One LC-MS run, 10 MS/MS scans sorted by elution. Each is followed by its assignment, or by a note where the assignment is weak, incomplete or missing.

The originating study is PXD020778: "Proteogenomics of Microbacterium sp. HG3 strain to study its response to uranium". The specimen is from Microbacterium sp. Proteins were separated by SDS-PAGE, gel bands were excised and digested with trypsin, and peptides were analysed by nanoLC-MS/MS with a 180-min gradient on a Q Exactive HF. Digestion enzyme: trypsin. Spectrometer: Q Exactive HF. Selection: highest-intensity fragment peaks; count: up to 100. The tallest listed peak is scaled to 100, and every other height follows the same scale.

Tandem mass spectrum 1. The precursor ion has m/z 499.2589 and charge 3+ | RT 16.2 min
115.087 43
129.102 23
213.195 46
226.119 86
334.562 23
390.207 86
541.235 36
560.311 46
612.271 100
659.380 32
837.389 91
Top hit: RGPDDAPQVAVGSAR
Confidence in the match: highly likely
Mods: none
Chemical formula: C61H102N22O22
Intensity explained: 78%
Fragment assignments: 612.271 [b_6], 837.389 [b_8], 226.119 [internal PQ], 390.207 [y_4], 560.311 [y_6], 541.235 [b_5], 659.380 [y_7]

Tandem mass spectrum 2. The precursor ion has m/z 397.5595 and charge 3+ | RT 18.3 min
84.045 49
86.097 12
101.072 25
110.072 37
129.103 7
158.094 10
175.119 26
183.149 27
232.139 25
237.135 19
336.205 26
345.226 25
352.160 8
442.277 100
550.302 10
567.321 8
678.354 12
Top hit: VVHVDQAPIGR
Confidence in the match: almost certain
Mods: none
Chemical formula: C52H87N17O15
Intensity explained: 90%
Fragment assignments: 442.277 [y_4], 84.045 [Imm-Q-NH3], 110.072 [Imm-H], 175.119 [y_1], 336.205 [b_3], 232.139 [y_2], 345.226 [y_3], 101.072 [Imm-Q], 237.135 [internal VH], 86.097 [Imm-L/I], 678.354 [b_6], 550.302 [b_5], 158.094 [y_1-NH3], 352.160 [internal HVD]

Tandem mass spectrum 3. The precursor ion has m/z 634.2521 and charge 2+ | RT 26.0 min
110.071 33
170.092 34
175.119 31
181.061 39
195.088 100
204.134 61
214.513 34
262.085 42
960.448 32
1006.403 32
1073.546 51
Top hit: NM[+15.9949]TM[+15.9949]FEYDGK
Confidence in the match: about even
Fragment assignments: 204.134 [y_2], 262.085 [b_2], 1006.403 [y_8]

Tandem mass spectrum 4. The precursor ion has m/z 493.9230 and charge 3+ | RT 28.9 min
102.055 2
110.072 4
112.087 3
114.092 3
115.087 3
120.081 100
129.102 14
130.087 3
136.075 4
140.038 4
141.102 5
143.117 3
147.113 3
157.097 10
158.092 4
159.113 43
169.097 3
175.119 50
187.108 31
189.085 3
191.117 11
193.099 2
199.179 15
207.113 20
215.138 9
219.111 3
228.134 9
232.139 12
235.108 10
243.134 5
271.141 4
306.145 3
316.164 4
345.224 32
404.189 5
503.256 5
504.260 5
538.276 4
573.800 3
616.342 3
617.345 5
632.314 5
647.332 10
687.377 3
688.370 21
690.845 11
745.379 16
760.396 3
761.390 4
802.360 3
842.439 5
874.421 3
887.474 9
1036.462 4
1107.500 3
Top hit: VSFASESGRVDAVR
Confidence in the match: highly likely
Mods: none
Chemical formula: C62H102N20O22
Intensity explained: 62%
Fragment assignments: 120.081 [Imm-F], 175.119 [y_1], 159.113 [a_2], 345.224 [y_3], 187.108 [b_2], 207.113 [internal SF-CO], 690.845 [y_13++], 191.117 [internal FA-CO], 647.332 [y_12++], 235.108 [internal SF], 842.439 [y_8-NH3], 158.092 [y_1-NH3], 316.164 [b_3-H2O], 538.276 [y_10++], 573.800 [y_11++], 306.145 [internal SFA], 112.087 [Imm-R-NH3], 169.097 [b_2-H2O], 219.111 [internal FA], 102.055 [Imm-E]
Probable second peptide in the scan: VGAAALVGDGR [z=2] - 157.097 [b_2], 228.134 [b_3], 232.139 [y_2], 404.189 [y_4], 503.256 [y_5], 616.342 [y_6], 687.377 [y_7]

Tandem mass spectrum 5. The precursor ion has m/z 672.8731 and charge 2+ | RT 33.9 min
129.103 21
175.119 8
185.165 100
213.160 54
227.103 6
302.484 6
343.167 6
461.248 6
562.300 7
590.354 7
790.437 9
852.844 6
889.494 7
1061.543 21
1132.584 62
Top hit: IVAGDVAESLKDK
Confidence in the match: highly likely
Mods: none
Chemical formula: C58H101N15O21
Intensity explained: 86%
Fragment assignments: 185.165 [a_2], 1132.584 [y_11], 213.160 [b_2], 1061.543 [y_10], 129.103 [y_1-H2O], 790.437 [y_7], 889.494 [y_8], 590.354 [y_5]

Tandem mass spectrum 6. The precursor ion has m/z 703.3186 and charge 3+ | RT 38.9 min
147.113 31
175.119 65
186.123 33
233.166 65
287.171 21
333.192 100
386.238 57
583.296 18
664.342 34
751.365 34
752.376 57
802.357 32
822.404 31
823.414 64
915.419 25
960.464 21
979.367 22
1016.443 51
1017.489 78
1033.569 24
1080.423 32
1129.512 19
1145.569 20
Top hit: TGKVDEDGILTC[+57.0215]SM[+15.9949]HDWK
Confidence in the match: highly likely
Mods: carbamidomethylation on C12 and oxidation on M14
Chemical formula: C88H138N24O32S2
Intensity explained: 34%
Fragment assignments: 333.192 [y_2], 386.238 [b_4], 1080.423 [y_8], 802.357 [b_8], 147.113 [y_1], 979.367 [y_7], 287.171 [b_3], 1129.512 [y_9-CH4SO]

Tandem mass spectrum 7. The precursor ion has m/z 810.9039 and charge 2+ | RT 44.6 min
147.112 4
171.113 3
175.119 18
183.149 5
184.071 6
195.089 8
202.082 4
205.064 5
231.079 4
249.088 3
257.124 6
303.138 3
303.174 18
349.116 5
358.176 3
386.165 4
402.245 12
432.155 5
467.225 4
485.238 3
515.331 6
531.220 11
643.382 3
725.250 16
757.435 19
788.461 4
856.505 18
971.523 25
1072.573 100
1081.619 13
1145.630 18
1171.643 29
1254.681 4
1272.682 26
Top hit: GSGM[+15.9949]TVTDVNQLVQR
Confidence in the match: almost certain
Mods: oxidation on M4
Chemical formula: C65H113N21O25S
Intensity explained: 79%
Fragment assignments: 1072.573 [y_9], 1171.643 [y_10], 1272.682 [y_11], 971.523 [y_8], 757.435 [y_6], 856.505 [y_7], 303.174 [y_2], 175.119 [y_1], 402.245 [y_3], 531.220 [b_6-H2O], 515.331 [y_4], 184.071 [b_3-H2O], 205.064 [internal GM[+15.9949]], 432.155 [b_5-H2O], 349.116 [b_4], 202.082 [b_3], 386.165 [b_5-CH4SO], 1254.681 [y_11-H2O], 231.079 [internal M[+15.9949]T-H2O], 643.382 [y_5], 485.238 [b_6-CH4SO], 249.088 [internal M[+15.9949]T]

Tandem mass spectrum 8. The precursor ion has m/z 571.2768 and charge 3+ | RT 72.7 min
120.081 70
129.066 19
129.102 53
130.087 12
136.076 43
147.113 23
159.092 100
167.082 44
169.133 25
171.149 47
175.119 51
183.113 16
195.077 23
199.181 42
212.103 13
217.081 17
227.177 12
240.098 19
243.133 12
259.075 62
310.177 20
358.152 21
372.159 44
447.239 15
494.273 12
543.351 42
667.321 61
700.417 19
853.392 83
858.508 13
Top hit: EM[+15.9949]LLEQVWGYHYK
Confidence in the match: highly likely
Mods: oxidation on M2
Chemical formula: C80H114N18O22S
Intensity explained: 58%
Fragment assignments: 159.092 [Imm-W], 853.392 [y_6], 259.075 [b_2-H2O], 667.321 [y_5], 129.102 [y_1-H2O], 372.159 [b_3-H2O], 136.076 [Imm-Y], 199.181 [internal LL-CO], 147.113 [y_1], 358.152 [internal GYH], 310.177 [y_2], 447.239 [y_3], 243.133 [internal LE], 227.177 [internal LL], 130.087 [y_1-NH3]

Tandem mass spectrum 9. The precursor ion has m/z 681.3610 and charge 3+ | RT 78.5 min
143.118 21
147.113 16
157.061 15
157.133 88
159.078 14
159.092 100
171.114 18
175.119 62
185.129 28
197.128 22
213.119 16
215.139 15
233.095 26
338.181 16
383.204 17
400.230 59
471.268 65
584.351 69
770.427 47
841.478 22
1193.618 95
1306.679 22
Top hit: LTATVTDSAGGVQAWLAPGAR
Confidence in the match: highly likely
Mods: none
Chemical formula: C89H144N26O29
Intensity explained: 67%
Fragment assignments: 159.092 [Imm-W], 157.133 [internal LA-CO], 584.351 [y_6], 471.268 [y_5], 175.119 [y_1], 400.230 [y_4], 770.427 [y_7], 185.129 [internal LA], 197.128 [b_2-H2O], 383.204 [y_4-NH3], 215.139 [b_2]

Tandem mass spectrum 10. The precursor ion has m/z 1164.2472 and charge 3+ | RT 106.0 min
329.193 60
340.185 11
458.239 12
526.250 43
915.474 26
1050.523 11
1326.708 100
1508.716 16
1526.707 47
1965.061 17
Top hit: VHAEGEAGLADEFTVPLEADLPSQVSLSGLEPGR
Confidence in the match: about even
Fragment assignments: 1326.708 [y_13], 329.193 [y_3], 1526.707 [b_15], 526.250 [internal PLEAD], 915.474 [y_9], 1965.061 [y_19], 1508.716 [b_15-H2O], 458.239 [y_4], 340.185 [internal PLE]